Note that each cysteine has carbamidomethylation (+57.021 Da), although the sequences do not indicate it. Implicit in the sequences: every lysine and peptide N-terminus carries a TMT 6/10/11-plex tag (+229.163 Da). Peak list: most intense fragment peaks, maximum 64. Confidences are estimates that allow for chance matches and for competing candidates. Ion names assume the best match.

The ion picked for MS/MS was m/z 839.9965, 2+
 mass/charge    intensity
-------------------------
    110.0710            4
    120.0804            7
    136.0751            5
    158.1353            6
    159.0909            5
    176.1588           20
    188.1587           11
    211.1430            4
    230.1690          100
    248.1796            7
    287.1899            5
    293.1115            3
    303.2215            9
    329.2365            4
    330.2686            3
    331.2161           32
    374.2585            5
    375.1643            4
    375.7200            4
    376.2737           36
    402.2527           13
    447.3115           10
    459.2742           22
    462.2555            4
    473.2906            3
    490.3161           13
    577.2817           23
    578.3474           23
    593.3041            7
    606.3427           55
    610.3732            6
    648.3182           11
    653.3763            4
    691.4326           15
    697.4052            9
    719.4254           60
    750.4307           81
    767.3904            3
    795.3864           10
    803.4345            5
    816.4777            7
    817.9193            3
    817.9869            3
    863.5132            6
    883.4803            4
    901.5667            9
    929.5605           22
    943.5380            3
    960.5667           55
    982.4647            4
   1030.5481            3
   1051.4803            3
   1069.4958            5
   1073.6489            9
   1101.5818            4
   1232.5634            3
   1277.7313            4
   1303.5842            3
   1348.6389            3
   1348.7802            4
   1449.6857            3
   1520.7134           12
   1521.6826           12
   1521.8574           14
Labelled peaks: 230.1690 = intact tag; 750.4307 = y4; 719.4254 = b5; 606.3427 = b4; 960.5667 = y6; 376.2737 = y1; 331.2161 = b1; 578.3474 = a4; 459.2742 = b3; 929.5605 = b7; 691.4326 = a5; 490.3161 = y2; 402.2527 = b2; 1073.6489 = y7; 303.2215 = a1; 901.5667 = a7; 120.0804 = imm. F; 816.4777 = b6; 863.5132 = y5; 374.2585 = a2; 136.0751 = imm. Y; 211.1430 = internal LP; 1277.7313 = y9; 1348.7802 = y10; 653.3763 = y3; 375.1643 = internal PYN; 473.2906 = y2-NH3; 943.5380 = y6-NH3
Peptide candidates: {"TAGFLPLPYNK": "very strong"}
Modified residues: only the fixed ones
Formula: C75[13C]8H129N15[15N]2O19
Error: -4.5 ppm
Share of listed intensity explained: 72%
Backbone bonds with an ion: 10 of 10
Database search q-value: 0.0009
Source protein: PAP-associated domain-containing protein (NEMVEDRAFT_v1g205899, A7S2S2)
Protein positions: 164-174
Organism: Nematostella vectensis
Observed mass: 1677.978 Da
Residues whose order the peaks leave open: none

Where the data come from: The biological material was derived from Nematostella vectensis. The sample: material: decellularized mesoglea (extracellular matrix). Proteins were subjected to digestion with trypsin. Measurements were performed with Q Exactive as the instrument.